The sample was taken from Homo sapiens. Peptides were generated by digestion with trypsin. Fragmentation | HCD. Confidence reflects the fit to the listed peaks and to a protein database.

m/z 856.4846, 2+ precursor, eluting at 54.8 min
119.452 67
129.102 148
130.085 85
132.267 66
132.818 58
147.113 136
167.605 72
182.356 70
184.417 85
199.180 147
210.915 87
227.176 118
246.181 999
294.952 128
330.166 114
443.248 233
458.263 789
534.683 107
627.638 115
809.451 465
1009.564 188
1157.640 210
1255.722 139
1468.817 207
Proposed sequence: ILSELFTVHTLPDVK
How sure: firm, 99%
Formula: C80H130N18O23; Mass error: -0.6 ppm; Protein: G2/M phase-specific E3 ubiquitin-protein ligase (G2E3, Q7L622); Residues whose order the peaks leave open: S3-E4, L5-F6, T7-V8, H9-L11, P12-D13
Assigned peaks: 246.181 y_2; 458.263 y_4; 809.451 y_7; 443.248 b_4; 1009.564 y_9; 129.102 y_1-H2O; 199.180 a_2; 147.113 y_1; 227.176 b_2; 330.166 LSE internal; 130.085 y_1-NH3